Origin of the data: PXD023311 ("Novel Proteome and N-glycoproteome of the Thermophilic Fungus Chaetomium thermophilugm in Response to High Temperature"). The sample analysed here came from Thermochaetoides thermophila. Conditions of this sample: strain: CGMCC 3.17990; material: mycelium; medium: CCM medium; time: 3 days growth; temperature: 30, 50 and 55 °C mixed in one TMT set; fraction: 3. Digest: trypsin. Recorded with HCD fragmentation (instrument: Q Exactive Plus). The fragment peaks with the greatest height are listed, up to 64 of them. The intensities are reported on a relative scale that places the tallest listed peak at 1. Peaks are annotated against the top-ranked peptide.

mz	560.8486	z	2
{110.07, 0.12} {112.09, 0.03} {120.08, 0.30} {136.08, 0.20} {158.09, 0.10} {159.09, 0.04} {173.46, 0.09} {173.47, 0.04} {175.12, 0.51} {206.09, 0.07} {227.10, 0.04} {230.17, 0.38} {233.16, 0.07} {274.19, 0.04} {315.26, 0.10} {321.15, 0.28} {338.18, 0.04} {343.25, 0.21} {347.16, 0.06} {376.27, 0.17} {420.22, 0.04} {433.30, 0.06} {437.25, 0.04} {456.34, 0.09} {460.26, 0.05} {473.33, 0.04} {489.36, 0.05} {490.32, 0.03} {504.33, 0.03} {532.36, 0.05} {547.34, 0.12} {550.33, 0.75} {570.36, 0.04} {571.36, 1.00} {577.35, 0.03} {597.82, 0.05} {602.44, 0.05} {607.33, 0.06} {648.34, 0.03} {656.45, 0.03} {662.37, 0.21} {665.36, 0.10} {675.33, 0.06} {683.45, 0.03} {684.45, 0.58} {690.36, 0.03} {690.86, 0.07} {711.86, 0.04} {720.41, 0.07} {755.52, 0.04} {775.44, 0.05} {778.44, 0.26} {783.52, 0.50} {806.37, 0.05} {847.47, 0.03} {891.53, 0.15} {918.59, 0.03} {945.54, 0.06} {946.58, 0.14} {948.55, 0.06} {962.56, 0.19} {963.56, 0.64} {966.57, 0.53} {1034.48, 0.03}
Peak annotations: {"b3": 571.36, "y4": 550.33, "b4": 684.45, "y1": 175.12, "b5": 783.52, "intact tag": 230.17, "y2-NH3": 321.15, "y6": 778.44, "b1": 343.25, "immonium Y": 136.08, "b6": 946.58, "a1": 315.26, "y5": 665.36, "y1-NH3": 158.09, "b2": 456.34, "y3-NH3": 420.22, "y2": 338.18, "y3": 437.25, "a5": 755.52, "immonium R-NH3": 112.09, "a6": 918.59, "a4": 656.45, "y5-NH3": 648.34}
Match: [+229.1629]-LLDIVYR, probability 0.85 / [+229.1629]-LIDLVYR, probability 0.15
Mods: a TMT 6/10/11-plex tag on the N-terminus; Molecular formula: C50[13C]4H90N11[15N]O13; Calculated monoisotopic mass: 1119.6855 Da; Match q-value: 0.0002